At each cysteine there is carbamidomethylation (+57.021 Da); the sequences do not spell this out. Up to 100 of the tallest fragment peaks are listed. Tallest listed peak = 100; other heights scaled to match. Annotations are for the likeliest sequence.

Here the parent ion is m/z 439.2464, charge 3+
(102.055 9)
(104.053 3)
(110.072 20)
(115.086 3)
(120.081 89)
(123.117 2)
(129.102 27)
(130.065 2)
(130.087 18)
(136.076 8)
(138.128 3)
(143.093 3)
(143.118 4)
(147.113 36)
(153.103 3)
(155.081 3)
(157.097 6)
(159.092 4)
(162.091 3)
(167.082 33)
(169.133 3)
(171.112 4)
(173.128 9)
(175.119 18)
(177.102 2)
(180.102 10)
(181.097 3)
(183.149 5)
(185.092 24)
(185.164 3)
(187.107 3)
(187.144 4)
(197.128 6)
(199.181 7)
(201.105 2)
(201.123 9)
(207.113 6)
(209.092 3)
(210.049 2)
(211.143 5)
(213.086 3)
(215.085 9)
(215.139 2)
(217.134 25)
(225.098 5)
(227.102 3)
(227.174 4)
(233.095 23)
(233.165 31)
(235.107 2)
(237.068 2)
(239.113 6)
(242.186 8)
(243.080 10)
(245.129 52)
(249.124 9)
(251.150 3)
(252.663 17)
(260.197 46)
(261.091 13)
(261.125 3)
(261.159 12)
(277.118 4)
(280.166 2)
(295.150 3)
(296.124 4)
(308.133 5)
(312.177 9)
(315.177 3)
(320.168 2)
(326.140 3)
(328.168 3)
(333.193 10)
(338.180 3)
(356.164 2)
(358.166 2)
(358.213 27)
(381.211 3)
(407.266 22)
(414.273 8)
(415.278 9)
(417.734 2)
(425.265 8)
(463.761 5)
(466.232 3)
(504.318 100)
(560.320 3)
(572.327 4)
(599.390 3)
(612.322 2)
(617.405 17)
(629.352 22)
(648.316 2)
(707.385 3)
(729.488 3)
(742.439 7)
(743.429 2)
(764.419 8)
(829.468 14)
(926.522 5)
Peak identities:
* 175.119 = y1 +R
* 312.177 = y2 +H
* 425.265 = y3 +I
* 572.327 = y4 +F
* 629.352 = y5 +G
* 315.177 = y5^2+
* 742.439 = y6 +L
* 829.468 = y7 +S
* 926.522 = y8 +P
* 463.761 = y8^2+
* 261.159 = b2 +LF
* 295.150 = y2-NH3
* 612.322 = y5-NH3
* 233.165 = a2
* 102.055 = Imm-E
* 110.072 = Imm-H
* 120.081 = Imm-F
Peptide: LFEPSLGFIHR
Match probability: 0.99
Molecular formula: C63H94N16O15; Monoisotopic mass: 1314.7085 Da; Precursor error: +6.8 ppm; Matched intensity: 25%; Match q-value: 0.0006; Residues the ladder does not order: L1-F2

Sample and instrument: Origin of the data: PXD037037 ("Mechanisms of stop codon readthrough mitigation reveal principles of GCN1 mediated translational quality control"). Organisms in this study: Caenorhabditis elegans and Homo sapiens. Cleaved with trypsin. Acquisition: HCD on Q Exactive HF.